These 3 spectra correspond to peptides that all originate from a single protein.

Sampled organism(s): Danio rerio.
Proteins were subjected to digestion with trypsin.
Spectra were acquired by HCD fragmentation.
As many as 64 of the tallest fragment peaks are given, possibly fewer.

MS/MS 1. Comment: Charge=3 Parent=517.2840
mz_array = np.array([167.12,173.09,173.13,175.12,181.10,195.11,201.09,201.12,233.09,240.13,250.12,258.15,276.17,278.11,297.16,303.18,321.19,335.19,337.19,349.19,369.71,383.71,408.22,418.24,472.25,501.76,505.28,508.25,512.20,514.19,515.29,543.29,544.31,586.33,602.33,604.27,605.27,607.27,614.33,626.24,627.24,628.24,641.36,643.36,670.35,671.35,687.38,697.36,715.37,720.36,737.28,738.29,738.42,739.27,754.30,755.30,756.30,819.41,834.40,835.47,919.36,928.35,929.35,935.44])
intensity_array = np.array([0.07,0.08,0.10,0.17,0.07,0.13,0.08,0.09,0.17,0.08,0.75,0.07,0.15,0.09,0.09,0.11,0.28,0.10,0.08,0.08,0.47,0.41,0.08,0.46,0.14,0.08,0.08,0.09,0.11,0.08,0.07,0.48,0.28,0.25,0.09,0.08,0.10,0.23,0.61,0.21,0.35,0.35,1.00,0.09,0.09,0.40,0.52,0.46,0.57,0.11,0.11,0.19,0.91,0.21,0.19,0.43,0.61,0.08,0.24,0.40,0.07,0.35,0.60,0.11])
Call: RESVAATPPPPAAASK [secure]
Explained peaks:
240.13,int(PAA)
258.15,int(SVA)
321.19,y7 2+
337.19,int(PPAA)
349.19,b7-H2O 2+
369.71,y8 2+
408.22,int(PPAAA)
418.24,y9 2+
472.25,b4
505.28,int(PPPAAA)
515.29,a5
543.29,b5
544.31,y6
586.33,a6
614.33,b6
641.36,y7
687.38,a7
715.37,b7
738.42,y8
835.47,y9

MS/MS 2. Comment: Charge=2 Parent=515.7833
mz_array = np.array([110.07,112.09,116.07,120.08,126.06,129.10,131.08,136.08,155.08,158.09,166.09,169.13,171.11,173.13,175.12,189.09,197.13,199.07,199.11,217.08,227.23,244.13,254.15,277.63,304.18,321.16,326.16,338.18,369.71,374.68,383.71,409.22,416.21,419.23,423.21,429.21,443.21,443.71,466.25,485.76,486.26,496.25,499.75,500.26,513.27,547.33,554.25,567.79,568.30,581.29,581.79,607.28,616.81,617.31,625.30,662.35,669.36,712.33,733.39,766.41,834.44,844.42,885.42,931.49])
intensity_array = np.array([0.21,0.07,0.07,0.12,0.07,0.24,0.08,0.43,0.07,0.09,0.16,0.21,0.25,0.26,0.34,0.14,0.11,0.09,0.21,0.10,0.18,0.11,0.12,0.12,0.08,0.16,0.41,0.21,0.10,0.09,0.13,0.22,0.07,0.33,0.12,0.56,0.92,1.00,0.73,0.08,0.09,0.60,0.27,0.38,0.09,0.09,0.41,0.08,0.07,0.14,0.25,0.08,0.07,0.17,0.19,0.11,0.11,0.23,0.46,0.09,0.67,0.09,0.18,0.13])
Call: VPTADKPGVF [secure]
Explained peaks:
120.08,imm. F
166.09,y1
169.13,a2
197.13,b2
254.15,int(PGV)
383.71,b8 2+
416.21,int(TADK)
419.23,y4
466.25,y9 2+
513.27,int(PTADK)
547.33,y5
662.35,y6
733.39,y7
766.41,b8
834.44,y8
931.49,y9

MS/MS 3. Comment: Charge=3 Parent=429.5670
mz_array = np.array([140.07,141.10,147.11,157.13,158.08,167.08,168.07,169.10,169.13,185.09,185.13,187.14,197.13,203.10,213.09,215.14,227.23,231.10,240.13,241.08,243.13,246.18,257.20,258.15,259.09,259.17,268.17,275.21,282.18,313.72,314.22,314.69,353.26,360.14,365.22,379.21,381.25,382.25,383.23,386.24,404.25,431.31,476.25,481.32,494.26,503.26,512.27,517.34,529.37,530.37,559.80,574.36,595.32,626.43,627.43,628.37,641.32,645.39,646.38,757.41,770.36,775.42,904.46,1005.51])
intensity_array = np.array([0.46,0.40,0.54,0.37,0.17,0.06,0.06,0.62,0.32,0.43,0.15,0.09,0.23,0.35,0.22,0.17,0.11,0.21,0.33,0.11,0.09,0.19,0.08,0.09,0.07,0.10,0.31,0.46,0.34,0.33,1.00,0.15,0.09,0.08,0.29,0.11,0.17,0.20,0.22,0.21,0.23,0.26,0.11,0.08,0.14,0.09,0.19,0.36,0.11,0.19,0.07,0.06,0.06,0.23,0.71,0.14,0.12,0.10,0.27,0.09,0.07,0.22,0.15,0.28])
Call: PALTEEELEKK [secure]
Explained peaks:
141.10,a2
147.11,y1
157.13,int(AL-CO)
169.10,b2
185.13,int(AL)
187.14,int(LT-CO)
197.13,int(LT-H2O)
203.10,int(TE-CO)
213.09,int(TE-H2O)
215.14,int(LT)
231.10,int(TE)
240.13,int(EK-H2O)
241.08,int(EE-H2O)
243.13,int(EL)
257.20,y2-H2O
258.15,int(EK)
259.09,int(EE)
259.17,y4 2+
275.21,y2
282.18,b3
314.69,y5-H2O 2+
360.14,int(TEE)
365.22,b4-H2O
379.21,y6-H2O 2+
383.23,b4
386.24,y3-H2O
404.25,y3
494.26,b5-H2O
503.26,y8 2+
512.27,b5
517.34,y4
559.80,y9 2+
595.32,y10 2+
628.37,y5-H2O
641.32,b6
646.38,y5
757.41,y6-H2O
770.36,b7
775.42,y6
904.46,y7
1005.51,y8

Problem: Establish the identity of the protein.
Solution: Eukaryotic translation initiation factor 4 gamma 1-like isoform X1 (eif4g1b, A0AC58HE06).